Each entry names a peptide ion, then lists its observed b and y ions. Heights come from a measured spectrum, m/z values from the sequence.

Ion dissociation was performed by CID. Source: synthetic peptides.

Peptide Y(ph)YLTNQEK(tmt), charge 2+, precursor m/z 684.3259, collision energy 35
```text
374.214=4 <y4^2+>
376.276=70 <y1>
407.100=48 <b2>
424.737=3 <y5^2+>
481.279=49 <y6^2+>
505.318=63 <y2>
520.184=32 <b3>
562.811=6 <y7^2+>
621.232=40 <b4>
633.377=53 <y3>
735.275=13 <b5>
747.420=69 <y4>
848.468=100 <y5>
863.333=24 <b6>
961.552=23 <y6>
992.376=22 <b7>
```

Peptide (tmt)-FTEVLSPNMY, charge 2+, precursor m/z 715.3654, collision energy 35
```text
524.217=70 <y4>
607.329=7 <b3>
611.249=60 <y5>
724.333=7 <y6>
819.481=67 <b5>
906.513=100 <b6>
1117.609=7 <b8>
```

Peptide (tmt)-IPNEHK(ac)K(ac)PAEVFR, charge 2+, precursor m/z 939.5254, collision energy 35
```text
322.187=1 <y2>
343.254=20 <b1>
359.698=1 <y6^2+>
421.256=6 <y3>
495.782=1 <b6^2+>
529.803=2 <y8^2+>
550.298=3 <y4>
554.350=1 <b3>
580.835=6 <b7^2+>
598.333=5 <y9^2+>
621.336=3 <y5>
629.361=1 <b8^2+>
662.854=1 <y10^2+>
664.880=5 <b9^2+>
683.393=12 <b4>
718.388=40 <y6>
719.875=12 <y11^2+>
729.401=7 <b10^2+>
768.402=100 <y12^2+>
778.935=4 <b11^2+>
820.451=10 <b5>
852.470=4 <b12^2+>
888.494=25 <y7>
990.557=9 <b6>
1058.599=20 <y8>
1160.662=21 <b7>
1195.658=23 <y9>
1257.715=1 <b8>
1324.701=3 <y10>
1328.752=2 <b9>
1438.744=3 <y11>
1457.795=5 <b10>
1535.797=84 <y12>
1556.863=2 <b11>
1703.932=5 <b12>
```

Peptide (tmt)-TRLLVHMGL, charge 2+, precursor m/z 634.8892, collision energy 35
```text
189.123=1 <y2>
320.164=4 <y3>
331.218=2 <b1>
357.247=2 <b4^2+>
406.781=6 <b5^2+>
457.223=17 <y4>
469.784=2 <y8^2+>
475.311=100 <b6^2+>
487.319=5 <b2>
540.831=92 <b7^2+>
556.291=8 <y5>
569.342=55 <b8^2+>
600.403=4 <b3>
669.375=2 <y6>
713.487=10 <b4>
782.459=2 <y7>
812.556=34 <b5>
938.560=2 <y8>
949.614=19 <b6>
```